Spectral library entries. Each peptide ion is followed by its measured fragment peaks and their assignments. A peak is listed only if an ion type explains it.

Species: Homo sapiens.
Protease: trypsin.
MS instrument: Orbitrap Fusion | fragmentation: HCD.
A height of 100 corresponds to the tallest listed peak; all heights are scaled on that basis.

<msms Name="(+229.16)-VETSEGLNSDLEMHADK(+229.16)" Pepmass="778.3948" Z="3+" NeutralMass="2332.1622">
<mz>202.082 209.103 230.169 269.107 301.241 317.110 329.239 350.202 376.274 458.281 491.302 559.329 562.338 646.362 699.394 775.403 830.439 832.424 917.520 945.513 1059.554 1072.557 1261.603 1374.706 1503.735</mz>
<relInt>8.6 6.9 100.0 8.9 4.3 6.5 11.7 37.4 52.9 9.3 36.4 9.1 70.1 16.9 37.3 21.1 20.9 53.9 7.4 33.3 9.3 4.1 31.0 4.9 9.0</relInt>
<ion>"internal NS" "internal HA" "whole tag" "internal MH" "a1" "internal NSD" "b1" "y4(2+)" "y1" "b2" "y2" "b3" "y3" "b4" "y4" "b5" "y5" "b6" "a7" "b7" "b8" "y7" "b10" "b11" "b12"</ion>
</msms>
How sure: firm, 99%

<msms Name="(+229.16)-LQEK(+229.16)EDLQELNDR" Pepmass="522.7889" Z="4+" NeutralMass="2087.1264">
<mz>158.092 175.118 227.066 230.169 245.076 273.119 290.145 315.258 343.254 387.161 404.189 470.794 471.310 479.309 517.268 543.828 592.335 600.356 601.344 628.303 646.313 657.881 721.913 757.347 774.363</mz>
<relInt>5.2 25.5 4.2 34.1 2.6 4.1 5.6 3.7 15.7 5.8 17.5 6.8 15.1 24.1 19.4 10.2 4.0 6.8 100.0 3.7 24.1 9.7 5.4 12.9 6.9</relInt>
<ion>"y1-NH3" "y1" "internal ED-H2O" "whole tag" "internal ED" "y2-NH3" "y2" "a1" "b1" "y3-NH3" "y3" "b4-NH3(2+)" "b2" "b4(2+)" "y4" "b5(2+)" "b6-H2O(2+)" "b3" "b6(2+)" "y5-H2O" "y5" "b7(2+)" "b8(2+)" "y6-NH3" "y6"</ion>
</msms>
How sure: firm, 99%

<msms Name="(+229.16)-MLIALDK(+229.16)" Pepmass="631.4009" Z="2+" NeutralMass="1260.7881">
<mz>230.169 333.214 361.210 376.275 446.302 474.294 491.303 587.377 604.385 658.415 675.423 771.501 788.510 886.526 901.593</mz>
<relInt>100.0 11.5 31.2 77.4 9.3 31.4 14.8 22.4 13.6 18.3 26.8 4.6 12.0 12.0 11.4</relInt>
<ion>"whole tag" "a1" "b1" "y1" "a2" "b2" "y2" "b3" "y3" "b4" "y4" "b5" "y5" "b6" "y6"</ion>
</msms>
How sure: firm, 99%

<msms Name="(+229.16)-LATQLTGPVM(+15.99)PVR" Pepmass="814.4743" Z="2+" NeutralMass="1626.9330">
<mz>175.119 230.170 315.258 343.254 354.213 371.239 386.297 414.291 454.274 487.342 515.342 615.406 625.388 643.397 650.395 707.416 728.483 756.482 782.474 808.466 829.539 857.529 896.541 914.548 921.545 1049.605 1082.682 1110.670 1150.653 1193.700 1221.692</mz>
<relInt>15.8 39.8 18.9 25.1 11.0 6.9 3.4 15.5 3.0 2.0 9.1 4.5 2.7 15.9 3.4 7.6 2.3 12.5 100.0 10.2 2.1 12.3 2.3 13.8 6.4 5.9 10.5 6.3 13.2 3.2 22.3</relInt>
<ion>"y1" "whole tag" "a1" "b1" "y3-NH3" "y3" "a2" "b2" "y4-CH4SO" "a3" "b3" "a4" "b4-H2O" "b4" "y6-CH4SO" "y7-CH4SO" "a5" "b5" "p-CH4SO(2+)" "y8-CH4SO" "a6" "b6" "b7-H2O" "b7" "y9-CH4SO" "y10-CH4SO" "a9" "b9" "y11-CH4SO" "b10-CH4SO" "y12-CH4SO"</ion>
</msms>
How sure: firm, 99%

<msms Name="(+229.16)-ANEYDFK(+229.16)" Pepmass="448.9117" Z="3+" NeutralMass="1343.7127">
<mz>120.081 136.075 230.170 262.177 273.212 279.097 301.207 376.275 387.255 415.249 516.298 523.343 526.283 544.292 620.359 638.370 679.359 707.354 822.379</mz>
<relInt>34.4 100.0 27.6 1.6 3.3 1.3 9.7 52.7 4.1 27.4 27.1 30.1 1.3 48.2 5.7 20.0 2.2 2.9 7.6</relInt>
<ion>"imm(F)" "imm(Y)" "whole tag" "y2(2+)" "a1" "internal YD" "b1" "y1" "a2" "b2" "a3" "y2" "b3-H2O" "b3" "y3-H2O" "y3" "a4" "b4" "b5"</ion>
</msms>
How sure: firm, 99%